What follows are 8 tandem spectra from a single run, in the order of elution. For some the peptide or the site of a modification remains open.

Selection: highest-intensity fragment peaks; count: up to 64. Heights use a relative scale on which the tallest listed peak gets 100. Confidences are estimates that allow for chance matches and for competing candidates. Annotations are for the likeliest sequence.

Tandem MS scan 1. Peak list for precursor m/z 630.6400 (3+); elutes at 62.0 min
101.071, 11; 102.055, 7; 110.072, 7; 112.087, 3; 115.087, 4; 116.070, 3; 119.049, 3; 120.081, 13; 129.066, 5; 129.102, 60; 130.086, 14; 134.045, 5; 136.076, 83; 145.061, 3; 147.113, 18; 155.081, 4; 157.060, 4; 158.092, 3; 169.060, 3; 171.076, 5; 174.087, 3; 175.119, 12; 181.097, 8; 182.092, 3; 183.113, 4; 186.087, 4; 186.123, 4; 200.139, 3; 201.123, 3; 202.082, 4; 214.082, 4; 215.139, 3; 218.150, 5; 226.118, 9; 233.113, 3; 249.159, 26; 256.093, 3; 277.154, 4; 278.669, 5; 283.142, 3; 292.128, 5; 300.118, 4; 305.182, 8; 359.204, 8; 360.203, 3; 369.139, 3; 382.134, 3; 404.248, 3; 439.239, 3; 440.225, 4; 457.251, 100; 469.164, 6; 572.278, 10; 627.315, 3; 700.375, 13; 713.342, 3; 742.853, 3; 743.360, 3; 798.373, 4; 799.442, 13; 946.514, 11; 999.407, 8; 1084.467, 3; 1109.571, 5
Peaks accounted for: {"175.12": "y1 +R", "457.25": "y4 +PQG", "572.28": "y5 +D", "700.38": "y6 +K", "799.44": "y7 +V", "946.51": "y8 +F", "1109.57": "y9 +Y", "627.32": "y11(2+) +GS", "742.85": "y14(2+) +GSS", "277.15": "b2 +IY", "158.09": "y1-NH3", "439.24": "y4-H2O", "440.23": "y4-NH3", "798.37": "y15-H2O(2+)", "249.16": "a2", "145.06": "int. GS", "186.09": "int. QG", "226.12": "int. PQ", "283.14": "int. PQG", "101.07": "imm(Q)", "112.09": "imm(R-NH3)", "120.08": "imm(F)", "136.08": "imm(Y)", "743.36": "y14(2+)+i"}
Suggested sequence: IYQ[Deamidated]GSSGSYFVKDPQGR, probability 80% or IYQGSSGSYFVKDPQGR picked at isotope +1, probability 15%

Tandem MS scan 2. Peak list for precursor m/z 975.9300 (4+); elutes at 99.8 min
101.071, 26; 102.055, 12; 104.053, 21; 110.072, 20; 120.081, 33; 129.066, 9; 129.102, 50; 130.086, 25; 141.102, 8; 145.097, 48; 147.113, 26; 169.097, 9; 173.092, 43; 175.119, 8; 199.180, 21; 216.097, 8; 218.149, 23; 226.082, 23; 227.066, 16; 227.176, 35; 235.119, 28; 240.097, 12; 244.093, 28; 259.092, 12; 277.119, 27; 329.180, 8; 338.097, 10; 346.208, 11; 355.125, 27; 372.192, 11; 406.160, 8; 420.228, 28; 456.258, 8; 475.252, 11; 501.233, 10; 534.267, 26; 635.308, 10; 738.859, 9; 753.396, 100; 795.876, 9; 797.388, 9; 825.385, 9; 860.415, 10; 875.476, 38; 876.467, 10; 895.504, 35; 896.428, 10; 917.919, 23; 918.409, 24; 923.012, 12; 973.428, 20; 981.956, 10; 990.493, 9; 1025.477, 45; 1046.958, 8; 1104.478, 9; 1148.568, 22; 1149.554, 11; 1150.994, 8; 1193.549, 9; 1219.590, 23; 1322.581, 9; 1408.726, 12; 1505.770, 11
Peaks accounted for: {"147.11": "y1 +K", "218.15": "y2 +A", "420.23": "y4 +AM", "875.48": "y8", "990.49": "y9 +D", "1148.57": "y11 +SA", "1219.59": "y12 +A", "738.86": "y15(2+) +GAE", "795.88": "y16(2+) +N", "860.42": "y17(2+) +E", "917.92": "y18(2+) +D", "981.96": "y19(2+) +Q", "1104.48": "y31(3+)", "173.09": "b2 +TA", "825.39": "b8", "896.43": "b9 +A", "1025.48": "b10 +E", "1193.55": "b12 +PA", "1322.58": "b13 +E", "129.10": "y1-H2O", "130.09": "y1-NH3", "973.43": "y19-NH3(2+)", "145.10": "a2", "129.07": "int. GA", "141.10": "int. PA-CO", "169.10": "int. PA", "216.10": "int. EN-CO", "226.08": "int. EN-H2O", "235.12": "int. PH", "244.09": "int. EN", "456.26": "int. ADLR", "534.27": "int. PHVAE", "101.07": "imm(Q)", "102.06": "imm(E)", "104.05": "imm(M)", "110.07": "imm(H)"}
Suggested sequence: TAMSTPHVAEPAENEQDEQDENGAEASADLRADAMAK picked at isotope +1, probability 70% or TAMSTPHVAEPAENEQDEQ[Deamidated]DENGAEASADLRADAMAK, probability 10% or TAMSTPHVAEPAENEQDEQDEN[Deamidated]GAEASADLRADAMAK, probability 10%

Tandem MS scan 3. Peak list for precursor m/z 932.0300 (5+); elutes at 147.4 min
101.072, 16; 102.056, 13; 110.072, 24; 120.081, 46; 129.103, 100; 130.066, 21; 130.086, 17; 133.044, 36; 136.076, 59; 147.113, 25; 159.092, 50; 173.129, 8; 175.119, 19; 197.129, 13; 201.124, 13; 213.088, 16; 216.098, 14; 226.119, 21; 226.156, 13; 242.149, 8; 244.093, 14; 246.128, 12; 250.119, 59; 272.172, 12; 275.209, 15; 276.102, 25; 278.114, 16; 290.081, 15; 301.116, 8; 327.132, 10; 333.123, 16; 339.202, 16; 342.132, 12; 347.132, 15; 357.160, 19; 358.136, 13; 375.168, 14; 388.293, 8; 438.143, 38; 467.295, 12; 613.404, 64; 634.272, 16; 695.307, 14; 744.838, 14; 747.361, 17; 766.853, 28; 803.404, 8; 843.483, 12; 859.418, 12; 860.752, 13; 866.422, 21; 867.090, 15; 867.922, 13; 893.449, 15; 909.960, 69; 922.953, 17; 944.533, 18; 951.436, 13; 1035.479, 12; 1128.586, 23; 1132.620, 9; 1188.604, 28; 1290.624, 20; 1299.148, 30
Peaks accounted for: {"147.11": "y1 +K", "275.21": "y2 +K", "388.29": "y3 +L", "613.40": "y5 +PQ", "843.48": "y7 +TE", "944.53": "y8 +T", "1128.59": "y20(2+)", "1299.15": "y23(2+) +PDE", "866.42": "y23(3+)", "278.11": "b2 +NY", "438.14": "b3 +C[Carbamidomethyl]", "951.44": "b7", "129.10": "y1-H2O", "130.09": "y1-NH3", "1290.62": "y23-NH3(2+)", "634.27": "b5-H2O", "747.36": "b6-H2O", "250.12": "a2", "173.13": "int. TV-CO", "201.12": "int. TV", "213.09": "int. PD", "216.10": "int. DQ-CO", "226.12": "int. PQ", "226.16": "int. PK", "242.15": "int. QL", "244.09": "int. DQ", "290.08": "int. C[Carbamidomethyl]E", "301.12": "int. GDQ", "339.20": "int. PQL", "342.13": "int. PDE", "357.16": "int. C[Carbamidomethyl]LT-H2O", "358.14": "int. GDQG", "375.17": "int. C[Carbamidomethyl]LT", "467.30": "int. PQLK", "101.07": "imm(Q)", "102.06": "imm(E)", "120.08": "imm(F)", "133.04": "imm(C(cam))", "136.08": "imm(Y)", "159.09": "imm(W)"}
Suggested sequence: NYC[Carbamidomethyl]LTLWC[Carbamidomethyl]EN[Deamidated]TVGDQGFPDEPKESEKADANNQTTEPQLKK, probability 35% or NYC[Carbamidomethyl]LTLWC[Carbamidomethyl]ENTVGDQGFPDEPKESEKADANNQTTEPQLKK picked at isotope +1, probability 35% or NYC[Carbamidomethyl]LTLWC[Carbamidomethyl]ENTVGDQ[Deamidated]GFPDEPKESEKADANNQTTEPQLKK, probability 20%

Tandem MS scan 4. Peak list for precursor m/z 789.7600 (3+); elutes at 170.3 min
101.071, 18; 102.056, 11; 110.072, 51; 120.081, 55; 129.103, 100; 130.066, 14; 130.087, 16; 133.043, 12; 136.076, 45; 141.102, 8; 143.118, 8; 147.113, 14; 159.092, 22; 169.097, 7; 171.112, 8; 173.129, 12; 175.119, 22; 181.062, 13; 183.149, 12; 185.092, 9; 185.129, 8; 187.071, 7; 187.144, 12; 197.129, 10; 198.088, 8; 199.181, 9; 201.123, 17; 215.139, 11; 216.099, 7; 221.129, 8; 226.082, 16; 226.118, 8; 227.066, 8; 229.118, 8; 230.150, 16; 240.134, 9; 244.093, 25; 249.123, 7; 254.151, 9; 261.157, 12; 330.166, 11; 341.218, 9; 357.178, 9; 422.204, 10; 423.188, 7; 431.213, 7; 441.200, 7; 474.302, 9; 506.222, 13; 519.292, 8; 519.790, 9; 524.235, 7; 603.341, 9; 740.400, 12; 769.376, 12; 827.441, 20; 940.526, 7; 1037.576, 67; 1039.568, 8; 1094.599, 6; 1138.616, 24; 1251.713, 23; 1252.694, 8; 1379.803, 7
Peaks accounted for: {"175.12": "y1 +R", "474.30": "y4 +VIS", "603.34": "y5 +E", "740.40": "y6 +H", "827.44": "y7 +S", "940.53": "y8 +L", "1037.58": "y9 +P", "519.29": "y9(2+)", "1138.62": "y10 +T", "1251.71": "y11 +L", "1379.80": "y12 +K", "244.09": "b2 +QD", "357.18": "b3 +L", "226.08": "b2-H2O", "227.07": "b2-NH3", "441.20": "b4-NH3", "769.38": "b7-H2O", "101.07": "a1", "216.10": "a2", "330.17": "int. DLT", "431.21": "int. DLTT", "102.06": "imm(E)", "110.07": "imm(H)", "519.79": "y9(2+)+i"}
Suggested sequence: QDLTTLDVTKLTPLSHEVISR picked at isotope +1, probability 90%
Monoisotopic mass: 2365.2853 Da

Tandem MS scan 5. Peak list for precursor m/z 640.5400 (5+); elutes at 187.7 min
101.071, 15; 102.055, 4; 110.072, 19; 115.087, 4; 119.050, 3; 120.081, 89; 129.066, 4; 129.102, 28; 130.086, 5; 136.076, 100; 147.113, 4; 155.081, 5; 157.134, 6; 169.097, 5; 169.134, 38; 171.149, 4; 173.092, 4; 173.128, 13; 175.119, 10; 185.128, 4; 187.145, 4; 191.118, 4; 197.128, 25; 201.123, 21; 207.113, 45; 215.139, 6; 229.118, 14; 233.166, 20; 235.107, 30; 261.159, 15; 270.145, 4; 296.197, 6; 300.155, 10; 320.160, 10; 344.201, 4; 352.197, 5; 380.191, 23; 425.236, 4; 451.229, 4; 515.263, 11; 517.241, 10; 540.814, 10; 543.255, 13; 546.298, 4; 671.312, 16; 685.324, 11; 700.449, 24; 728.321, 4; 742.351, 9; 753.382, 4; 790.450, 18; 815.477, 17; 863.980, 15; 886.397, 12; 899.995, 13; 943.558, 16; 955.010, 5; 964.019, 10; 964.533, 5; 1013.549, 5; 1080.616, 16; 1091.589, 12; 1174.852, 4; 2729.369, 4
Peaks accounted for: {"147.11": "y1 +K", "700.45": "y6", "815.48": "y7 +D", "943.56": "y8 +K", "1080.62": "y9 +H", "540.81": "y9(2+)", "790.45": "y14(2+)", "863.98": "y15(2+) +F", "964.02": "y17(2+) +EA", "1013.55": "y18(2+) +V", "235.11": "b2 +AY", "517.24": "b6", "685.32": "b8 +PA", "129.10": "y1-H2O", "130.09": "y1-NH3", "955.01": "y17-H2O(2+)", "207.11": "a2", "155.08": "int. PG", "169.10": "int. AP", "169.13": "int. PV-CO", "197.13": "int. PV", "201.12": "int. VE-CO", "229.12": "int. VE", "296.20": "int. PVV", "300.16": "int. VEA", "380.19": "int. PGGPA", "425.24": "int. PVVE", "543.26": "int. PGGPAY", "101.07": "imm(Q)", "102.06": "imm(E)", "110.07": "imm(H)", "120.08": "imm(F)", "136.08": "imm(Y)"}
Suggested sequence: AYAPGGPAYQPVVEAFGTDILHKDGIINRK picked at isotope +1, probability 85%
Monoisotopic mass: 3196.6669 Da

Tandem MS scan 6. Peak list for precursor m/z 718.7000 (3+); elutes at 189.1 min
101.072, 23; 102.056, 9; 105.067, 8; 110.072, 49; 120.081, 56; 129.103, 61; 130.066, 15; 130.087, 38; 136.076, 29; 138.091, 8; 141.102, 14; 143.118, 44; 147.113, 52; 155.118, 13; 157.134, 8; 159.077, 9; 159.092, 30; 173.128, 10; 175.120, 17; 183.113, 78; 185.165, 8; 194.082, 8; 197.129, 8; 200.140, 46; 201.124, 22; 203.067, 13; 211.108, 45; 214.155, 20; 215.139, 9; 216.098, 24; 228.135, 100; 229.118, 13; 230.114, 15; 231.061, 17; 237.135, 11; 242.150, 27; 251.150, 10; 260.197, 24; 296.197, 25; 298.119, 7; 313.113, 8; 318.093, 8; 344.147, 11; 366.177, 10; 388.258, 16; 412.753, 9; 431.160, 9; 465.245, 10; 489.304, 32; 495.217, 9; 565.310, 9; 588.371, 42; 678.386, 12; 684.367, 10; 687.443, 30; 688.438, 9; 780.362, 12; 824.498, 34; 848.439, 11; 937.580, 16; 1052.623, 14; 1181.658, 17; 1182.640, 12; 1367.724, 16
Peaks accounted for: {"147.11": "y1 +K", "260.20": "y2 +L", "388.26": "y4 +GA", "489.30": "y5 +T", "588.37": "y6 +V", "687.44": "y7 +V", "824.50": "y8 +H", "412.75": "y8(2+)", "937.58": "y9 +I", "1052.62": "y10 +D", "1181.66": "y11 +E", "1367.72": "y12 +W", "684.37": "y12(2+)", "228.14": "b2 +LN", "129.10": "y1-H2O", "130.09": "y1-NH3", "211.11": "b2-NH3", "200.14": "a2", "159.08": "int. TG", "173.13": "int. VT-CO", "183.11": "int. VT-H2O", "201.12": "int. VT", "203.07": "int. DS", "216.10": "int. SQ", "229.12": "int. LD", "230.11": "int. TGA", "231.06": "int. DD", "237.14": "int. HV", "242.15": "int. GAL", "251.15": "int. IH", "318.09": "int. DDS", "344.15": "int. LDD", "366.18": "int. DIH", "465.25": "int. DIHV", "495.22": "int. EDIH", "101.07": "imm(Q)", "102.06": "imm(E)", "110.07": "imm(H)", "159.09": "imm(W)"}
Suggested sequence: LNLDDSQWEDIHVVTGALK picked at isotope +1, probability 85%
Monoisotopic mass: 2152.0800 Da

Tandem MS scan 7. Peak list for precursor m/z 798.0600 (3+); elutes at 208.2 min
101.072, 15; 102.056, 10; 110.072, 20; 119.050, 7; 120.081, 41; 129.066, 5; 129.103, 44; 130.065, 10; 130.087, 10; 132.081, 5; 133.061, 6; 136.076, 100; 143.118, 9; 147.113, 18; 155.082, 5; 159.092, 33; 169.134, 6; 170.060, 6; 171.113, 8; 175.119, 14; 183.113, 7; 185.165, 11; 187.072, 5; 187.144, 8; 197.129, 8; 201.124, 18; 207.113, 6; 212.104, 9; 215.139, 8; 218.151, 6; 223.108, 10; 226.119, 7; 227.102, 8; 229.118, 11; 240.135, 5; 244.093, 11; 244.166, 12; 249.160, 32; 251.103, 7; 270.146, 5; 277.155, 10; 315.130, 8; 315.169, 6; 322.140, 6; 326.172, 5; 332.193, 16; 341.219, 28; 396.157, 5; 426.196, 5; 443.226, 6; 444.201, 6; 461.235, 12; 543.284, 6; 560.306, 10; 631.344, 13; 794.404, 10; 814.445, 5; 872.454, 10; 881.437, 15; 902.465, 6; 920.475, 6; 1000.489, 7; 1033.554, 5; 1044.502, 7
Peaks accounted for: {"147.11": "y1 +K", "218.15": "y2 +A", "332.19": "y3 +N", "461.24": "y4 +E", "560.31": "y5 +V", "631.34": "y6 +A", "794.40": "y7 +Y", "881.44": "y8 +S", "1044.50": "y9 +Y", "277.16": "b2 +YL", "129.10": "y1-H2O", "130.09": "y1-NH3", "201.12": "y2-NH3", "315.17": "y3-NH3", "443.23": "y4-H2O", "543.28": "y5-NH3", "249.16": "a2", "143.12": "int. AV-CO", "171.11": "int. AV", "187.14": "int. LT-CO", "197.13": "int. LT-H2O", "215.14": "int. LT", "223.11": "int. YS-CO", "229.12": "int. DL", "244.09": "int. EN", "251.10": "int. YS", "315.13": "int. ENA", "322.14": "int. AYS", "102.06": "imm(E)", "136.08": "imm(Y)", "159.09": "imm(W)"}
Suggested sequence: YLWKDLTLDQ[Deamidated]AYSYAVENAK, probability 90% or YLWKDLTLDQAYSYAVENAK picked at isotope +1, probability 10%
Monoisotopic mass: 2391.1634 Da

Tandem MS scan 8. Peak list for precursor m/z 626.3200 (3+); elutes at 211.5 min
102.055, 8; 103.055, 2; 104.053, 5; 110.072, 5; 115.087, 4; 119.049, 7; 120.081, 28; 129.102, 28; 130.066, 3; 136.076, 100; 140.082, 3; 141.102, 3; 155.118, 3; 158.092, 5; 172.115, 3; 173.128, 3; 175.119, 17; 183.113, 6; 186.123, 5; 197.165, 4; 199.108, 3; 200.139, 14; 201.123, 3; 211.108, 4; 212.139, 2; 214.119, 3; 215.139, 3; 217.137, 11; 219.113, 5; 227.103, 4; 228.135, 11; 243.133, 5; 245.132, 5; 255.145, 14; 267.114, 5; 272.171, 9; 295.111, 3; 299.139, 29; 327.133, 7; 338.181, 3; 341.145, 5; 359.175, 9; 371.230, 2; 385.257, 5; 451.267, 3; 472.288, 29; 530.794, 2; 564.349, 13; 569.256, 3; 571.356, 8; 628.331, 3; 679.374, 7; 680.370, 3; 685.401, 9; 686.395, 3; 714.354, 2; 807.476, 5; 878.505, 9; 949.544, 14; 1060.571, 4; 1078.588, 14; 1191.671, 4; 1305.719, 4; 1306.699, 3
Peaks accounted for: {"175.12": "y1 +R", "338.18": "y2 +Y", "451.27": "y3 +L", "564.35": "y4 +L", "679.37": "y5 +D", "807.48": "y6 +K", "878.51": "y7 +A", "949.54": "y8 +A", "1078.59": "y9 +E", "1191.67": "y10 +I", "1306.70": "y11 +N[Deamidated]", "327.13": "b2 +YY", "158.09": "y1-NH3", "1060.57": "y9-H2O", "530.79": "y9-H2O(2+)", "299.14": "a2", "200.14": "int. AK", "215.14": "int. IE-CO", "217.14": "int. ML-CO", "243.13": "int. IE", "245.13": "int. ML", "267.11": "int. YM-CO", "295.11": "int. YM", "102.06": "imm(E)", "104.05": "imm(M)", "136.08": "imm(Y)"}
Suggested sequence: YYMLN[Deamidated]IEAAKDLLYR, probability 95%
Monoisotopic mass: 1875.9441 Da

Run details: The sample is from Homo sapiens. Sample conditions: material: peripheral blood mononuclear cells; treatment: inflammatory stimulation; extract: cytoplasmic protein fraction; method: Q Exactive, shotgun LC-MS/MS. Protease for the digest: trypsin. The data were collected using HCD fragmentation.